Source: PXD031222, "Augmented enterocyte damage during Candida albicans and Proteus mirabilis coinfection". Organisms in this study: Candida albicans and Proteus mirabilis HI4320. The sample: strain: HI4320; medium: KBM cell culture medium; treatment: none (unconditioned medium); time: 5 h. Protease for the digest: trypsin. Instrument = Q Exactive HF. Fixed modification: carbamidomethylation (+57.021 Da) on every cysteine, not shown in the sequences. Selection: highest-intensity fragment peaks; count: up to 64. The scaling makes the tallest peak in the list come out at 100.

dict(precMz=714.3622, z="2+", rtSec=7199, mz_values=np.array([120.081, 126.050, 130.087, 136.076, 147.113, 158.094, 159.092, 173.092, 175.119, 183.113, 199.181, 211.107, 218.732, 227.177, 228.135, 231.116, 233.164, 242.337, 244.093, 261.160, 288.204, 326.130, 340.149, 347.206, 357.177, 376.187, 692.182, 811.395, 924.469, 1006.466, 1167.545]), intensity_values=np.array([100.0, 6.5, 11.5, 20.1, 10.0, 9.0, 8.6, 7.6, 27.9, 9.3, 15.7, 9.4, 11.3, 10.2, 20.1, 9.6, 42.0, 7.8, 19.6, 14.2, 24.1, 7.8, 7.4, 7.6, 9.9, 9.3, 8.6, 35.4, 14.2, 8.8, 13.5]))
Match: FLDQLSETFATR 99%
PTMs: none
Molecular formula: C64H98N16O21
Theoretical neutral mass: 1426.7092 Da
Mass error: +0.4 ppm
Share of listed intensity explained: 55%
Bond coverage: 5 of 11
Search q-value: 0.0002
Protein: Cell shape-determining protein MreC (mreC, B4EX31)
Position in protein: 59-70
Taxon: Proteus mirabilis
Neutral mass: 1426.710 Da
Order not fixed by the main ion series: F1-L2, Q4-L5, S6-F9, A10-T11
Peak identities:
immonium F: 120.081
y(1)-NH3: 158.094
AT internal: 173.092
y(1): 175.119
a(2): 233.164
DQ internal: 244.093
b(2): 261.160
y(3): 347.206
LDQ internal: 357.177
b(3): 376.187
y(7): 811.395